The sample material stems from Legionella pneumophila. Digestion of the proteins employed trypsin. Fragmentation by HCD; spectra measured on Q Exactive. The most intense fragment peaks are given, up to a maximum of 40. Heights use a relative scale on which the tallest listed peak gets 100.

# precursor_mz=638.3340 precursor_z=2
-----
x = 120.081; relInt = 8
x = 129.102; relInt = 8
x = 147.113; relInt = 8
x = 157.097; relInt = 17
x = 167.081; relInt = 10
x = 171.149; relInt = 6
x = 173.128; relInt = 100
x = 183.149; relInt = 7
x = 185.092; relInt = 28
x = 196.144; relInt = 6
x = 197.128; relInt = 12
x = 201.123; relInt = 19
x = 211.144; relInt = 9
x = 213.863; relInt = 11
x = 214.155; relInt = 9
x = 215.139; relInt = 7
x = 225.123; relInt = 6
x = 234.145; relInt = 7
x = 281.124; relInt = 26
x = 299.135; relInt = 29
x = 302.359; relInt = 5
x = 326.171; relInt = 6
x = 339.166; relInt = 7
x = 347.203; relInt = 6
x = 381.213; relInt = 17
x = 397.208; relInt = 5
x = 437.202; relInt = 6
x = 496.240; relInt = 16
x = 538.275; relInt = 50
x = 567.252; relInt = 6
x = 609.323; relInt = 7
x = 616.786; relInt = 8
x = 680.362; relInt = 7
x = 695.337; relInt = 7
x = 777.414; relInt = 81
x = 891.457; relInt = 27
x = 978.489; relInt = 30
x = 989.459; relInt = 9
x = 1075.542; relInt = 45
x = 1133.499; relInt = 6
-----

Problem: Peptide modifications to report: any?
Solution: No, none to report.

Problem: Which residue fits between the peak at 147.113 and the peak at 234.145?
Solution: Here the gap is 87.032, a match for serine (S) with its residue mass of 87.032.

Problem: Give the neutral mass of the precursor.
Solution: 1274.653 Da, obtained as 2 × (m/z − 1.00728).

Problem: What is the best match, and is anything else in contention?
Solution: SLPSNPAIDFSK (firm)

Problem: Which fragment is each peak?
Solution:
120.081  F immonium
129.102  y_1-H2O
147.113  y_1
157.097  internal-PS-CO
167.081  internal-PS-H2O
173.128  a_2
183.149  internal-LP-CO
185.092  internal-PS
201.123  b_2
211.144  internal-LP
234.145  y_2
281.124  internal-PSN-H2O
299.135  internal-PSN
381.213  y_3
397.208  internal-PAID
496.240  y_4
538.275  y_10++
609.323  y_5
680.362  y_6
777.414  y_7
891.457  y_8
978.489  y_9
1075.542  y_10

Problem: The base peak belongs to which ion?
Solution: Peak at m/z 173.128, assigned a_2: the first 2 residues (SL), charge 1+, minus CO.

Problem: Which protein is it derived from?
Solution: Acetyltransferase component of pyruvate dehydrogenase complex (aceF, Q5ZVD7), residues 307 to 318.

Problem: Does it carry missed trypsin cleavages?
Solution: Missed cleavages: none.

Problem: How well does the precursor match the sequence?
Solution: Calc. m/z 638.3326, error +2.2 ppm.